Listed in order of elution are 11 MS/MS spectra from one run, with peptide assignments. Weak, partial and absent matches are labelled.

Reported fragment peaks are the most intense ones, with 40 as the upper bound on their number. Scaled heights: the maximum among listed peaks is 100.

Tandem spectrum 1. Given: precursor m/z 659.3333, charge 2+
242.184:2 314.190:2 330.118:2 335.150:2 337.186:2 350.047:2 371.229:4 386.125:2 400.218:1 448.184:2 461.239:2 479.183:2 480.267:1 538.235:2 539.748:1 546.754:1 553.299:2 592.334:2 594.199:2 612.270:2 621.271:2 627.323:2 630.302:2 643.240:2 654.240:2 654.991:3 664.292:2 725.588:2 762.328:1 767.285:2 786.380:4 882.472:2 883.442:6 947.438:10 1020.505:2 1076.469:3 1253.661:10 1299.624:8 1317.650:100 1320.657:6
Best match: KLEPWIDNM[+15.9949]R
Reliability: good
Calculated monoisotopic mass: 1316.6547 Da; Bonds covered: 3 of 9; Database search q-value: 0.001; Source protein: Thioredoxin domain (Amuc_1841, B2UN47); Residues whose order the peaks leave open: K1-L2, P4-D7, N8-R10
Fragment ions: b2 = 242.18, b3 = 371.23, b7 = 882.47, y7-CH4SO = 883.44, y7 = 947.44, y8 = 1076.47

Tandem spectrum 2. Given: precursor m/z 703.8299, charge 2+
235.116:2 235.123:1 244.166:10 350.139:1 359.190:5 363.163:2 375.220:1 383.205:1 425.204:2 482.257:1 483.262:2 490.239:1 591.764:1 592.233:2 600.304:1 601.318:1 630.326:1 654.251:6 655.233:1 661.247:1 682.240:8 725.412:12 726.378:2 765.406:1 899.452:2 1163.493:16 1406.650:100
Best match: [-17.0265]-QIC[+57.0215]C[+57.0215]HPGLVDPK
Reliability: good
Calculated monoisotopic mass: 1405.6482 Da; Bonds covered: 4 of 11; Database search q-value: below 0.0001; Source protein: Non-specific serine/threonine protein kinase (Amuc_1769, B2UMN1); Residues whose order the peaks leave open: Q1-I2, C3-H5, P6-V9, P11-K12
Fragment ions: y2 = 244.17, y3 = 359.19, internal PGLVD = 482.26, y10^2+ = 591.76, b5 = 682.24, y7 = 725.41, b10 = 1163.49, precursor = 1406.65

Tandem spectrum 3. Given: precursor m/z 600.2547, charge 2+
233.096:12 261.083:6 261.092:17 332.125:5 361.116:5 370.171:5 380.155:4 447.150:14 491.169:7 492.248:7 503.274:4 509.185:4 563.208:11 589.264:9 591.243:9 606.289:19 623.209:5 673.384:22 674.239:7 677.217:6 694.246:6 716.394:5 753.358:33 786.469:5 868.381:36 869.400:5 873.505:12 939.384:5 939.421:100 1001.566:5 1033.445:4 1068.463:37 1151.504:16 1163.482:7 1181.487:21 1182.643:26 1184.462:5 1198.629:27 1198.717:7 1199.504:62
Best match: MEADFNDMVK
Reliability: firm
Calculated monoisotopic mass: 1198.4998 Da; Bonds covered: 6 of 9; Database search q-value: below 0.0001; Source protein: Outer membrane chaperone Skp (OmpH) (Amuc_0405, B2UND1); Residues whose order the peaks leave open: D7-K10
Fragment ions: a2 = 233.10, b2 = 261.09, b3 = 332.13, internal NDM = 361.12, b4 = 447.15, y4 = 492.25, y5-NH3 = 589.26, precursor-H2O^2+ = 591.24, y5 = 606.29, y6 = 753.36, y7 = 868.38, y8 = 939.42, y9 = 1068.46, precursor = 1199.50

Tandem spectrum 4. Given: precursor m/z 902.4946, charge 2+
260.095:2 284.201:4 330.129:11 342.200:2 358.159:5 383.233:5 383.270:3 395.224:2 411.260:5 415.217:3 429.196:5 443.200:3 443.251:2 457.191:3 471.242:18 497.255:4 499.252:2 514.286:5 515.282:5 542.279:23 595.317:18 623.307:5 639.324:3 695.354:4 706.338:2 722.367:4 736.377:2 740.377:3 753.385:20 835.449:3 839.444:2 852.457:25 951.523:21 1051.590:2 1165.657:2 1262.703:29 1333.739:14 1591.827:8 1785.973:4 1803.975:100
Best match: LVEEAPTLVVGTPDHVK
Reliability: firm
Calculated monoisotopic mass: 1802.9778 Da; Bonds covered: 11 of 16; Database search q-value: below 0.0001; Source protein: Exopolysaccharide biosynthesis polyprenyl glycosylphosphotransferase (Amuc_0968, B2UQR5); Residues whose order the peaks leave open: L1-V2, G11-T12, P13-D14, H15-K17
Fragment ions: internal EEA = 330.13, b3 = 342.20, internal VEE = 358.16, y3 = 383.23, internal PTLV = 411.26, internal VEEA = 429.20, a4 = 443.25, b4 = 471.24, a5 = 514.29, b5 = 542.28, y5 = 595.32, b6 = 639.32, b7-H2O = 722.37, b7 = 740.38, y7 = 753.39, b8-H2O = 835.45, y8 = 852.46, y9 = 951.52, b10 = 1051.59, y11 = 1165.66, y12 = 1262.70, y13 = 1333.74, y15 = 1591.83, precursor = 1803.98

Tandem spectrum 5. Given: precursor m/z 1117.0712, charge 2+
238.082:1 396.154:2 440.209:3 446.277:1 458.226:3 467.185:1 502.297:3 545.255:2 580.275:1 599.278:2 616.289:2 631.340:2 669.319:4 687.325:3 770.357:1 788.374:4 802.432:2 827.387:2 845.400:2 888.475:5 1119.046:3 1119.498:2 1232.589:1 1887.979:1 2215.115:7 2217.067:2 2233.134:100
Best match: EGSALSAATGSVNTVSGLEGGGALK
Reliability: good
Calculated monoisotopic mass: 2232.1234 Da; Bonds covered: 9 of 24; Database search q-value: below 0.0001; Source protein: Outer membrane autotransporter barrel domain protein (Amuc_1537, B2ULH1); Residues whose order the peaks leave open: E1-L5, S11-V15, S16-L18, G20-K25
Fragment ions: b5-H2O = 440.21, b5 = 458.23, y6 = 502.30, b6 = 545.26, b7 = 616.29, y7 = 631.34, b8-H2O = 669.32, b8 = 687.33, b9-H2O = 770.36, b9 = 788.37, b10-H2O = 827.39, b10 = 845.40, y10 = 888.48, precursor = 2233.13

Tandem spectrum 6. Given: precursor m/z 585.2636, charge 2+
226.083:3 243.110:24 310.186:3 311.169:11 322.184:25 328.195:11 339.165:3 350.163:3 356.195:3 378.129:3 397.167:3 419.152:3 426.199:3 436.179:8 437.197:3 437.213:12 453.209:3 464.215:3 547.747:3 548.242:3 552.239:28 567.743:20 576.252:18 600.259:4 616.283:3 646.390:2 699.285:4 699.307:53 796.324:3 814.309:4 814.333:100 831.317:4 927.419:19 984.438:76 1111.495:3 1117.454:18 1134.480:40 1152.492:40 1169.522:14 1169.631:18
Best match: GQGLDFDDFR
Reliability: firm
Calculated monoisotopic mass: 1168.5149 Da; Bonds covered: 7 of 9; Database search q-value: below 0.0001; Source protein: DUF58 domain-containing protein (Amuc_1780, B2UMP2); Residues whose order the peaks leave open: G1-Q2, F9-R10
Fragment ions: b3-NH3 = 226.08, b3 = 243.11, y2 = 322.18, a4 = 328.20, b4-NH3 = 339.17, b4 = 356.20, internal DFD = 378.13, y3 = 437.21, b5-H2O = 453.21, y7^2+ = 464.22, y9-H2O^2+ = 547.75, y9-NH3^2+ = 548.24, y4 = 552.24, precursor-H2O^2+ = 576.25, y5 = 699.31, y6-H2O = 796.32, y6 = 814.33, b8-NH3 = 831.32, y7 = 927.42, y8 = 984.44, precursor = 1169.52

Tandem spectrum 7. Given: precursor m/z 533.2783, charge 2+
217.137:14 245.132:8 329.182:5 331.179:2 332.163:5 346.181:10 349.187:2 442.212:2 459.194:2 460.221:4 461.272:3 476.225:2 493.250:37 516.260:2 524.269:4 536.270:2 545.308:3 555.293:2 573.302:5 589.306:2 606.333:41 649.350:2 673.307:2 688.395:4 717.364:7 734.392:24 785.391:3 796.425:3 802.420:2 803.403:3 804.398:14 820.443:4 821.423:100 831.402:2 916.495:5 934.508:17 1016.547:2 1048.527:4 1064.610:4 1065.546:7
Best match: MLSQLFGNR
Reliability: firm
Calculated monoisotopic mass: 1064.5437 Da; Bonds covered: 6 of 8; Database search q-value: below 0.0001; Source protein: Pyruvate flavodoxin/ferredoxin oxidoreductase domain protein (Amuc_0799, B2UQ98); Residues whose order the peaks leave open: G7-R9
Fragment ions: a2 = 217.14, b2 = 245.13, internal LSQ = 329.18, b3 = 332.16, y3 = 346.18, b4-H2O = 442.21, b4 = 460.22, y4-NH3 = 476.23, y4 = 493.25, precursor-H2O^2+ = 524.27, a5 = 545.31, b5-H2O = 555.29, b5 = 573.30, y5-NH3 = 589.31, y5 = 606.33, y6-NH3 = 717.36, y6 = 734.39, y7-NH3 = 804.40, y7 = 821.42, y8-H2O = 916.50, y8 = 934.51, precursor = 1065.55

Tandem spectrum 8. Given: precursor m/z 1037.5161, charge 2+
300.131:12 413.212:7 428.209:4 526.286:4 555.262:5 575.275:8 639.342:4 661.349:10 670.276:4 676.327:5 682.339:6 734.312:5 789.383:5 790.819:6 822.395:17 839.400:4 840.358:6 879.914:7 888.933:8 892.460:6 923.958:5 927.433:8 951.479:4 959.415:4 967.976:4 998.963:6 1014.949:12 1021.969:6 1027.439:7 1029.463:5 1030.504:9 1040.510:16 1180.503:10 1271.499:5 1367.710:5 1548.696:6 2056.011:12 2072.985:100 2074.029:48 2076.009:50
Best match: INANIGNSALGSSIEEEVEK
Reliability: tentative
Fragment ions: b4 = 413.21, y16-H2O^2+ = 822.40, y17-NH3^2+ = 879.91, y18^2+ = 923.96, b10-NH3 = 951.48, precursor = 2074.03

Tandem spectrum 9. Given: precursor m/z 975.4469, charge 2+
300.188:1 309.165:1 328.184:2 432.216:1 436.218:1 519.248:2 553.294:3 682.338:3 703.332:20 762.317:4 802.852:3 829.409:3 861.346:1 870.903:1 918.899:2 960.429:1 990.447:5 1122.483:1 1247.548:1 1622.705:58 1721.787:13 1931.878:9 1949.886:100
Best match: IDVPGAEFMEGTPSSEQR
Reliability: firm
Calculated monoisotopic mass: 1948.8837 Da; Bonds covered: 10 of 17; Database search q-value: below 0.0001; Source protein: Biopolymer transport protein ExbD/TolR (Amuc_1866, B2UN69); Residues whose order the peaks leave open: P4-A6, E10-T12, P13-S14, E16-R18
Fragment ions: a3 = 300.19, b3 = 328.18, y3 = 432.22, y4 = 519.25, b6 = 553.29, b7 = 682.34, y6 = 703.33, y15-H2O^2+ = 802.85, b8 = 829.41, y17^2+ = 918.90, b9 = 960.43, y9 = 990.45, b12 = 1247.55, y15 = 1622.71, y16 = 1721.79, precursor = 1949.89

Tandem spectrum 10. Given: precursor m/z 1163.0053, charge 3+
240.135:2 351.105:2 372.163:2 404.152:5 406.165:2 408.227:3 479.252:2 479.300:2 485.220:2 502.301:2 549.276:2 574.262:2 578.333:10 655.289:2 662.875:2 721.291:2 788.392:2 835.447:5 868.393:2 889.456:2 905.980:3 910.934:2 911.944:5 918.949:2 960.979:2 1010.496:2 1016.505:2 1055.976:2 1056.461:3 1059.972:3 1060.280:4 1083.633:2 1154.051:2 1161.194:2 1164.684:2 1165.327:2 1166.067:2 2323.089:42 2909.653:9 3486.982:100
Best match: APAAPAVPPVAAAPAAPAAPPAAAAPTIPLRPAGLGGGIK
Reliability: tentative
Fragment ions: b3 = 240.14, b5 = 408.23, b6 = 479.25, b7 = 578.33, y33 = 2909.65, precursor = 3486.98

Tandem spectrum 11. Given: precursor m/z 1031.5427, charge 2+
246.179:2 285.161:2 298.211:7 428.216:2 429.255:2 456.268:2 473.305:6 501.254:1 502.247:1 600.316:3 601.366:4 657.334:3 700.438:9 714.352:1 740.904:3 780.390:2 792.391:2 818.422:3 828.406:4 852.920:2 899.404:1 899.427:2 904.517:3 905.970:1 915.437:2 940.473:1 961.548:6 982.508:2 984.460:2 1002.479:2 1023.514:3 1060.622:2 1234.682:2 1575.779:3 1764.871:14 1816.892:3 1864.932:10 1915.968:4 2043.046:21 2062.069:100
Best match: VVVMGNGGNSSVGGFVQNLVK
Reliability: firm
Calculated monoisotopic mass: 2061.0677 Da; Bonds covered: 15 of 20; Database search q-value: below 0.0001; Source protein: Band 7 protein (Amuc_0578, B2UPD8); Residues whose order the peaks leave open: G5-N6, G14-F15, N18-L19
Fragment ions: y2 = 246.18, b3 = 298.21, b4 = 429.26, y4 = 473.31, b6 = 600.32, y5 = 601.37, b7 = 657.33, y6 = 700.44, b8 = 714.35, y16-NH3^2+ = 780.39, b9 = 828.41, y8 = 904.52, b10 = 915.44, y9 = 961.55, b11-H2O = 984.46, b11 = 1002.48, y10 = 1060.62, y12 = 1234.68, y18 = 1764.87, b19 = 1816.89, b20 = 1915.97, precursor = 2062.07

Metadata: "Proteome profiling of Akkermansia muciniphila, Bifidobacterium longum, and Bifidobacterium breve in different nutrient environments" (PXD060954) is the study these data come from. Species of origin: Akkermansia muciniphila ATCC BAA-835. The study asks how glycans shape growth and protein expression of Akkermansia muciniphila, Bifidobacterium breve and Bifidobacterium longum in monoculture and pairwise co-culture. Cultures were grown anaerobically for 24 h in BHI base medium alone or with glucose + N-acetylglucosamine, mucin or arabinoxylan, with three biological replicates each, and analysed by label-free proteomics. Conditions of this sample: strain: ATCC BAA-835; treatment: monoculture; medium: BHI base medium; material: cell pellet; time: 24 h. Proteins were proteolysed with trypsin. What were the spectra measured on? timsTOF Pro.